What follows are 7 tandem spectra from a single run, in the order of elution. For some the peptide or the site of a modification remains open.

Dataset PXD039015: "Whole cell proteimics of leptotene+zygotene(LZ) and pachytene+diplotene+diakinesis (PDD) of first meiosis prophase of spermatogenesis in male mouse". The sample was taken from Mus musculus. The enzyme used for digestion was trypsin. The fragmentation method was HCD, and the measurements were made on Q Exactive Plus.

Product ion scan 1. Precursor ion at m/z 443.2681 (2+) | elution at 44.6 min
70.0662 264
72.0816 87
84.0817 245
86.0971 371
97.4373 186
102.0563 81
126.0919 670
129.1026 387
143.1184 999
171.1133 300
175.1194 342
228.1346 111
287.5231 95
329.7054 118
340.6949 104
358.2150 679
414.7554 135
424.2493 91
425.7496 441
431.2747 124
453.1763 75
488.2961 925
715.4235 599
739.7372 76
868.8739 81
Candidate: none found

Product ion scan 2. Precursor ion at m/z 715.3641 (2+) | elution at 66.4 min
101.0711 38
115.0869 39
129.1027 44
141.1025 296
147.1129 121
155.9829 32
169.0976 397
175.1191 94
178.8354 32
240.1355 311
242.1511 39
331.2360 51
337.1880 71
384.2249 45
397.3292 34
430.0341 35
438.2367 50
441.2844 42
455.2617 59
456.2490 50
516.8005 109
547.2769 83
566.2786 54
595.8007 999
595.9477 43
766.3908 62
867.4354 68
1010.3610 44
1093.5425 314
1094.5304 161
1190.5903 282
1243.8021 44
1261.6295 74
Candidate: unknown

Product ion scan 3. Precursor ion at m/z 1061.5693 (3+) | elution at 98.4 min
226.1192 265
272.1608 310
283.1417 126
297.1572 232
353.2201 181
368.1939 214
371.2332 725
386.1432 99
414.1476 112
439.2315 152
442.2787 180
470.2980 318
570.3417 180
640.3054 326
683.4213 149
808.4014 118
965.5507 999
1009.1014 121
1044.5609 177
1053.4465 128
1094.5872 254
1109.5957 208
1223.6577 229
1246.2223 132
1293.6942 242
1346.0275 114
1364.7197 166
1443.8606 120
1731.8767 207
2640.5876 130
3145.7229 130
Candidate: unknown

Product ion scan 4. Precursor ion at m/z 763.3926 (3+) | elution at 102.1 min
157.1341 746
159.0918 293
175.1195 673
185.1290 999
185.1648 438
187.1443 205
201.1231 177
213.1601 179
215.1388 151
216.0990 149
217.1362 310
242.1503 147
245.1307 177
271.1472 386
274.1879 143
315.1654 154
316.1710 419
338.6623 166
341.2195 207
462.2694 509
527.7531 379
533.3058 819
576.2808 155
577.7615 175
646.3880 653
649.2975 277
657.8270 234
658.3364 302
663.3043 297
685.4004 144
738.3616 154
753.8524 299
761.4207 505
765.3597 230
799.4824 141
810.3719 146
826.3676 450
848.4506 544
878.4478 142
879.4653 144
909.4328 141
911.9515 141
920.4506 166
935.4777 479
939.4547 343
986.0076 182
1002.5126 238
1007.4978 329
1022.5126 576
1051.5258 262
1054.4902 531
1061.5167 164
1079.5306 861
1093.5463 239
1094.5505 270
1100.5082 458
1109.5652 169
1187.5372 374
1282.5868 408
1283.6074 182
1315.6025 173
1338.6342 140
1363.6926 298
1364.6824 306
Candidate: unidentified

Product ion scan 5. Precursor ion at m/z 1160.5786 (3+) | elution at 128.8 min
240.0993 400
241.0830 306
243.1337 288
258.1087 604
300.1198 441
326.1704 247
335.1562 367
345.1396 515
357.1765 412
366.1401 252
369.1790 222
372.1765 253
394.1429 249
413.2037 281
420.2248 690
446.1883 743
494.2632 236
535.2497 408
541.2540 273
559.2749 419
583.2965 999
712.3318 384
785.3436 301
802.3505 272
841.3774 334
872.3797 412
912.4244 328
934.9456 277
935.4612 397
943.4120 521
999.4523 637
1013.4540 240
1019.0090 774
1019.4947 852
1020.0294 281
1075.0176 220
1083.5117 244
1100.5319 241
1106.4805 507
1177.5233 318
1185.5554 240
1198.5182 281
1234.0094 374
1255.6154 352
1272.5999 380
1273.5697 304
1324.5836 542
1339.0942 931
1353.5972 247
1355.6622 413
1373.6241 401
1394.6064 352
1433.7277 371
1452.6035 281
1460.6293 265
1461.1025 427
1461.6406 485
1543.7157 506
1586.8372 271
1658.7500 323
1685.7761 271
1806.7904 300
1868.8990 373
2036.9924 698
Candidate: no peptide assigned

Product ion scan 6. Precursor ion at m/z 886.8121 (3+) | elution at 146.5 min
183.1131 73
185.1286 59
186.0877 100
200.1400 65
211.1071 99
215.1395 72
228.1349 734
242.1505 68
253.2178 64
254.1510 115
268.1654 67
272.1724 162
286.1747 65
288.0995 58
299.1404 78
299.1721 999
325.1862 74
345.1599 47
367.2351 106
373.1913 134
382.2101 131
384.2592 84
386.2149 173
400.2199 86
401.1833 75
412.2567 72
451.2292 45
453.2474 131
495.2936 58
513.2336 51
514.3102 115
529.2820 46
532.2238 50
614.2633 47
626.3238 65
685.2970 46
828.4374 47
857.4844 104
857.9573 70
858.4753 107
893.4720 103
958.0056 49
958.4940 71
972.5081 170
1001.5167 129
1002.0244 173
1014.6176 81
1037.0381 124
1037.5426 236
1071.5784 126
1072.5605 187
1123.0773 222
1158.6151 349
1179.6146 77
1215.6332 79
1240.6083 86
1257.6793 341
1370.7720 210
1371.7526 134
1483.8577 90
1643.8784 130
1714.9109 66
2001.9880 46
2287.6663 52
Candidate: none found

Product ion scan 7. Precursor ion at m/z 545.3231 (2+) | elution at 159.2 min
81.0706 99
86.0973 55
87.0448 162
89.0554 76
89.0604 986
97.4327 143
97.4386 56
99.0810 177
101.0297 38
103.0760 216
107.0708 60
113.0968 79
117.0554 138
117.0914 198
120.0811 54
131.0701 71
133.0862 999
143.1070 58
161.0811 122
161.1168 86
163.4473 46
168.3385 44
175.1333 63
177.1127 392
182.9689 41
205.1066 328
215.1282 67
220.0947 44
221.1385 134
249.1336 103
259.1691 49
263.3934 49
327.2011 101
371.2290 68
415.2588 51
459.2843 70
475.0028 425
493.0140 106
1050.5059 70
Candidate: no peptide assigned